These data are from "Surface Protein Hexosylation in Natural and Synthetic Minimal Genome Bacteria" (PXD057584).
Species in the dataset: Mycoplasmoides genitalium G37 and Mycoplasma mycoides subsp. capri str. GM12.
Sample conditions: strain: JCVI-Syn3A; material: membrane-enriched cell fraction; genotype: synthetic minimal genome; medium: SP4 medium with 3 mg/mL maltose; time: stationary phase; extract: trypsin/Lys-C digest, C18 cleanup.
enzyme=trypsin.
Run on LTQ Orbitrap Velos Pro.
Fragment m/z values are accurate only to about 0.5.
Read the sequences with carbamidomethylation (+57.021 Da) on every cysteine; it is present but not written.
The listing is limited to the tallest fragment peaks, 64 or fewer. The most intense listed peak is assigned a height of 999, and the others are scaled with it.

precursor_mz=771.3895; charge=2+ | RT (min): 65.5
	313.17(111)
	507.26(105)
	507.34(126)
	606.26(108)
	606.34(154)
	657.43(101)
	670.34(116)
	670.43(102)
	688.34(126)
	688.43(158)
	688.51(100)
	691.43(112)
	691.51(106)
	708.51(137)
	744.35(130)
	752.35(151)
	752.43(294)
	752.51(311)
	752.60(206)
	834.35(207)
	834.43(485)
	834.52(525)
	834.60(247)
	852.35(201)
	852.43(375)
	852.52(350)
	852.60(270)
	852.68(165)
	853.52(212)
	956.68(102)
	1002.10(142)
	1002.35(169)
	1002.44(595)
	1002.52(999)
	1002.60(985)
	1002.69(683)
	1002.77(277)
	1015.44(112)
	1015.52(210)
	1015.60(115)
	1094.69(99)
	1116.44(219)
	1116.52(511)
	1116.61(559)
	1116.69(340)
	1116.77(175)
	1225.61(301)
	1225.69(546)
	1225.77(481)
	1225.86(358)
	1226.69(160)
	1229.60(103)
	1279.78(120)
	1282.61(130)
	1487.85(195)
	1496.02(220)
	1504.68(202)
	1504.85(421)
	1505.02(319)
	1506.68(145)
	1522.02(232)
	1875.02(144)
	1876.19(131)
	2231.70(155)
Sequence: AQLINPAPEFN(+0.98)GNR
Reliability: low
Could also be: AQLINPAPEFNGN(+0.98)R - very low
Observed mass: 1540.764 Da
What each peak is under the best match:
	313.17(111) <b3>
	507.26(105) <unassigned>
	507.34(126) <unassigned>
	606.26(108) <unassigned>
	606.34(154) <unassigned>
	657.43(101) <unassigned>
	670.34(116) <unassigned>
	670.43(102) <unassigned>
	688.34(126) <unassigned>
	688.43(158) <unassigned>
	688.51(100) <unassigned>
	691.43(112) <b7-NH3>
	691.51(106) <unassigned>
	708.51(137) <b7>
	744.35(130) <unassigned>
	752.35(151) <unassigned>
	752.43(294) <unassigned>
	752.51(311) <unassigned>
	752.60(206) <unassigned>
	834.35(207) <unassigned>
	834.43(485) <unassigned>
	834.52(525) <y7>
	834.60(247) <unassigned>
	852.35(201) <unassigned>
	852.43(375) <unassigned>
	852.52(350) <unassigned>
	852.60(270) <unassigned>
	852.68(165) <unassigned>
	853.52(212) <unassigned>
	956.68(102) <unassigned>
	1002.10(142) <unassigned>
	1002.35(169) <unassigned>
	1002.44(595) <unassigned>
	1002.52(999) <y9>
	1002.60(985) <unassigned>
	1002.69(683) <unassigned>
	1002.77(277) <unassigned>
	1015.44(112) <unassigned>
	1015.52(210) <unassigned>
	1015.60(115) <unassigned>
	1094.69(99) <unassigned>
	1116.44(219) <unassigned>
	1116.52(511) <unassigned>
	1116.61(559) <y10>
	1116.69(340) <unassigned>
	1116.77(175) <unassigned>
	1225.61(301) <unassigned>
	1225.69(546) <unassigned>
	1225.77(481) <unassigned>
	1225.86(358) <unassigned>
	1226.69(160) <unassigned>
	1229.60(103) <y11>
	1279.78(120) <unassigned>
	1282.61(130) <unassigned>
	1487.85(195) <unassigned>
	1496.02(220) <unassigned>
	1504.68(202) <unassigned>
	1504.85(421) <unassigned>
	1505.02(319) <unassigned>
	1506.68(145) <unassigned>
	1522.02(232) <unassigned>
	1875.02(144) <unassigned>
	1876.19(131) <unassigned>
	2231.70(155) <unassigned>